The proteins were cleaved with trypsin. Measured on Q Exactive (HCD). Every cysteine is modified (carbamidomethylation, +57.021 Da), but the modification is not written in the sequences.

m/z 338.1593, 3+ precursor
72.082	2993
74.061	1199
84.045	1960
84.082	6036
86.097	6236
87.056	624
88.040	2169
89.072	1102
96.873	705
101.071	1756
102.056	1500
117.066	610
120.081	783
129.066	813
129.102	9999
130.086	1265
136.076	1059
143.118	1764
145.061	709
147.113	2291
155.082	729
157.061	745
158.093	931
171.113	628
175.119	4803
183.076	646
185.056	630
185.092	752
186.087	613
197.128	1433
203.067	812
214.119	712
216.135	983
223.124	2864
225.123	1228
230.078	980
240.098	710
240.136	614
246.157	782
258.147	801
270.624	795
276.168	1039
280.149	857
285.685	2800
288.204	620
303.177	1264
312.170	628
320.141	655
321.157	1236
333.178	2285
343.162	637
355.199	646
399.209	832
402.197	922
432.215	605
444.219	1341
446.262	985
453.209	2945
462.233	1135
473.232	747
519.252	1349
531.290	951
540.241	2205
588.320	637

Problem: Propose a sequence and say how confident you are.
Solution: SKEGASDYR
Estimated confidence: fairly confident

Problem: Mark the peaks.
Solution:
m/z 84.045: imm E-18
m/z 84.082: imm K-17
m/z 88.040: imm D
m/z 102.056: imm E
m/z 136.076: imm Y
m/z 158.093: y1-17
m/z 175.119: y1
m/z 216.135: b2
m/z 270.624: y4(2+)
m/z 321.157: y2-17
m/z 402.197: b4
m/z 453.209: y3
m/z 473.232: b5
m/z 540.241: y4

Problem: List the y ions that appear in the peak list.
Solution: y1, y3 and y4.

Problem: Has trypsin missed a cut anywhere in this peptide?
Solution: 1 (after K2).

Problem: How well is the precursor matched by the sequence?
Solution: Since the calculated m/z is 338.1613, the error works out to -6.0 ppm.

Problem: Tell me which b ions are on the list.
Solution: b2, b4 and b5.